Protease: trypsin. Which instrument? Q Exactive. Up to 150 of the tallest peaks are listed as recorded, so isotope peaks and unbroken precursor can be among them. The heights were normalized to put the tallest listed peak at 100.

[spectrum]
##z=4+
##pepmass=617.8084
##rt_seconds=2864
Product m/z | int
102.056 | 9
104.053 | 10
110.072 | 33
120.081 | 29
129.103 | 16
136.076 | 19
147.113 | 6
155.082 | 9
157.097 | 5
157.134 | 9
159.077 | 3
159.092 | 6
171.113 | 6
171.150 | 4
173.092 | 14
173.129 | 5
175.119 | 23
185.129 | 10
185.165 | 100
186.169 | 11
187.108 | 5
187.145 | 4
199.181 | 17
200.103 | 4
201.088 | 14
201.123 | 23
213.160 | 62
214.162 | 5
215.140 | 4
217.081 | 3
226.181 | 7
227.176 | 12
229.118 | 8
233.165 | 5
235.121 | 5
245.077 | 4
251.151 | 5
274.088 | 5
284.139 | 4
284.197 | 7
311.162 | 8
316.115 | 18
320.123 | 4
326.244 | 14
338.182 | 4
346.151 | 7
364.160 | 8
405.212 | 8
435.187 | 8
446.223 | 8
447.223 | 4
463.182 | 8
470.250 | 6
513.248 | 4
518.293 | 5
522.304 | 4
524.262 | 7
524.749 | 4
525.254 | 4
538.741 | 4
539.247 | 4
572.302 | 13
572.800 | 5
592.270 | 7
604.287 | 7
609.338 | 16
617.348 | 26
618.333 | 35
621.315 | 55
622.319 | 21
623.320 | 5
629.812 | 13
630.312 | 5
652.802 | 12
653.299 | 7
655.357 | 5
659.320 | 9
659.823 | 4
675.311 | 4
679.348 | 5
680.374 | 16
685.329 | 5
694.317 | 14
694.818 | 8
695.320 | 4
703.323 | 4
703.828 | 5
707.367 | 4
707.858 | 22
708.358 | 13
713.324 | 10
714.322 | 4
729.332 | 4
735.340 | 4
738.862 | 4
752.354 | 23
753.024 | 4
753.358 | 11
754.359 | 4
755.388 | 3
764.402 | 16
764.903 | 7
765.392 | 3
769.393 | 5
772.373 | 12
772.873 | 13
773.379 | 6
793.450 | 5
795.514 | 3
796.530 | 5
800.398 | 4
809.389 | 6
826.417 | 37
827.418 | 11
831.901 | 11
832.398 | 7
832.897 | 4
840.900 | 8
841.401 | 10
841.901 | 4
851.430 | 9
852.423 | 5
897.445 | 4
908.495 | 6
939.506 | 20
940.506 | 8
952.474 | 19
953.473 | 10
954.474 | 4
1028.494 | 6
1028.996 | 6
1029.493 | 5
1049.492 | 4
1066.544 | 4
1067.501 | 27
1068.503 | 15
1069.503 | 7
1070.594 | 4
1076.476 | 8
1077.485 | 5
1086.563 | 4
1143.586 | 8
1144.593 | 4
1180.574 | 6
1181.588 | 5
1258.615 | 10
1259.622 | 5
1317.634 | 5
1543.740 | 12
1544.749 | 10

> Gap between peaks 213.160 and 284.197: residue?
A gap of 71.037 fits alanine (A), residue mass 71.037.

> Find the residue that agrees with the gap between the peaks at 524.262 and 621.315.
Subtraction gives 97.053, which matches the residue mass of proline (P) (97.053).

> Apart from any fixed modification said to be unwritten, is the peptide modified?
No, none.

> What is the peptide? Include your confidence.
VIAEDFIHPEHIDTVMPWYR (confident)

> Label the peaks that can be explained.
185.165	a2+
213.160	b2+
621.315	y4+
110.072	H immonium
120.081	F immonium
1067.501	y8+
201.123	internal TV
175.119	y1+
752.354	y5+
622.319	y4+ isotope
136.076	Y immonium
952.474	y7+
316.115	internal AED
1068.503	y8+ isotope
173.092	internal AE-CO
201.088	internal AE
772.873	y12++ isotope
1543.740	y12+
772.373	y12++
831.901	y13-H2O++
186.169	a2+ isotope
753.358	y5+ isotope
185.129	internal IA
1544.749	y12+ isotope
953.473	y7+ isotope
104.053	M immonium
841.401	y13++ isotope
102.056	E immonium
157.134	internal IA-CO
659.320	y10++
851.430	y6+
229.118	internal ID
364.160	internal HPE
311.162	y4++
463.182	internal AEDF
840.900	y13++
592.270	internal PEHID
604.287	y4-NH3+
832.398	y13-H2O++ isotope
346.151	internal HPE-H2O
524.262	y3+
284.197	b3+
1069.503	y8+ 2nd isotope
1180.574	y9+
1028.996	y16++ isotope
1028.494	y16++
773.379	y12++ 2nd isotope
159.092	W immonium
251.151	internal IH
1029.493	y16++ 2nd isotope
235.121	internal HP
214.162	b2+ isotope
173.129	internal TV-CO
1317.634	y10+
623.320	y4+ 2nd isotope
754.359	y5+ 2nd isotope
832.897	y13-H2O++ 2nd isotope
897.445	y14++
659.823	y10++ isotope
245.077	internal ED
338.182	y2+
513.248	internal DFIH
1049.492	y8-H2O+
800.398	b14-H2O++
954.474	y7+ 2nd isotope
841.901	y13++ 2nd isotope
284.139	internal PW
217.081	internal DT